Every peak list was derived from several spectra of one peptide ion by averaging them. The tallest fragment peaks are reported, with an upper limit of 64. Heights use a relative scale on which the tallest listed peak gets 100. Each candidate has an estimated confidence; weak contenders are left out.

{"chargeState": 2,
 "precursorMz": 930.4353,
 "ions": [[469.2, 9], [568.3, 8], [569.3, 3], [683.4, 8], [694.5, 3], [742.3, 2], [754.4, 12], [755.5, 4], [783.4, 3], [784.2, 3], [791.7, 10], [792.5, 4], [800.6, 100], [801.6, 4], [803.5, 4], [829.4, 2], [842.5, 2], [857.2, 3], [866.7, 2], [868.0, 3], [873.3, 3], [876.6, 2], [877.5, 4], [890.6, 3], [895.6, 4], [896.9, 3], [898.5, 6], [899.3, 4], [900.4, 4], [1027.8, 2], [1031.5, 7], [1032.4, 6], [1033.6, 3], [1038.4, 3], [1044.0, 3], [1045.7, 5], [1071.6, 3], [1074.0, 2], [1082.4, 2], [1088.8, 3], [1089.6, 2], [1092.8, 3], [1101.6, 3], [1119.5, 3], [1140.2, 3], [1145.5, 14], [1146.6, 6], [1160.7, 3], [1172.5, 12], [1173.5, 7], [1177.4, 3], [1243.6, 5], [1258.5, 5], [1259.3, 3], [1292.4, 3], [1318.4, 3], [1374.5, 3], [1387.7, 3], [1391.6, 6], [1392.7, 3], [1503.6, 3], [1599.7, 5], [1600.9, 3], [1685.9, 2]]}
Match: FLPDELNNYADVYMR
Reliability: 99%
Modifications: none
Elemental formula: C84H122N20O26S
Theoretical neutral mass: 1858.8560 Da
Bonds covered: 9 of 14
From protein: Probable acid phosphatase SPBC4.06 (SPBC4.06, Q9USS6)
Species: Schizosaccharomyces pombe
Residues the ladder does not order: F1-L2, P3-D4, N8-Y9, Y13-R15
Explained peaks:
y13^2+	800.6
y9	1145.5
y6	754.4
y13-H2O^2+ or y13-NH3^2+	791.7
y3	469.2
y4	568.3
y5	683.4
y8	1031.5
b12	1391.6
y8 iso1	1032.4
y9 iso1	1146.6
y13	1599.7
y10	1258.5
y7-NH3	900.4
y6 iso1	755.5
y10 iso1	1259.3
b12 iso1	1392.7
y4 iso1	569.3
b10	1177.4
y11	1387.7
b7	829.4

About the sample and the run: The sample comes from Schizosaccharomyces pombe. Precursor fragmentation: CID. Fragment masses are of low resolution, good to about 0.5 m/z.